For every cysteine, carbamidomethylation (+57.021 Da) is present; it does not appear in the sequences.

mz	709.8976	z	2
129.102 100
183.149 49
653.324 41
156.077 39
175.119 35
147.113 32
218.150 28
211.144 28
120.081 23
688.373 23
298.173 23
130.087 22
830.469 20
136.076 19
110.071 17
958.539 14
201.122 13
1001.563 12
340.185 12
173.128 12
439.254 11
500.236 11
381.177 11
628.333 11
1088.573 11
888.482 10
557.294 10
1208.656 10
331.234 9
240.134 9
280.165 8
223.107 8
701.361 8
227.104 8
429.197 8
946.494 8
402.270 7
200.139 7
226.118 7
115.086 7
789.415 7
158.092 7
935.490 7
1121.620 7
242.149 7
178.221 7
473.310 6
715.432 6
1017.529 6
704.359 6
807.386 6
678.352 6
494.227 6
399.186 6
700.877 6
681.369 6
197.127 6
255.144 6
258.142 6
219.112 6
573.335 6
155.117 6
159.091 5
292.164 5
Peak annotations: 147.113 y1 +K, 218.150 y2 +A, 331.234 y3 +L, 402.270 y4 +A, 473.310 y5 +A, 715.432 y7 +LE, 830.469 y8 +D, 958.539 y9 +K, 1121.620 y10 +Y, 1208.656 y11 +S, 211.144 b2 +PL, 298.173 b3 +S, 704.359 b6 +YKD, 946.494 b8 +LE, 1017.529 b9 +A, 1088.573 b10 +A, 129.102 y1-H2O, 130.087 y1-NH3, 200.139 y2-H2O, 201.122 y2-NH3, 280.165 b3-H2O, 628.333 b12-NH3 2+, 183.149 a2, 429.197 int DLEA, 494.227 int SYKD, 136.076 Y immonium
Match: PLSYKDLEAALAK, 99%
Modified residues: none
Formula: C65H107N15O20
Monoisotopic mass: 1417.7817 Da
Error: -0.7 ppm
Share of listed intensity explained: 52%
Backbone bonds with an ion: 10 of 12
Precursor neutral mass: 1417.781 Da

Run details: Sample conditions: run type: standard. Peptide fragmentation: HCD. The peptides are synthetic standards.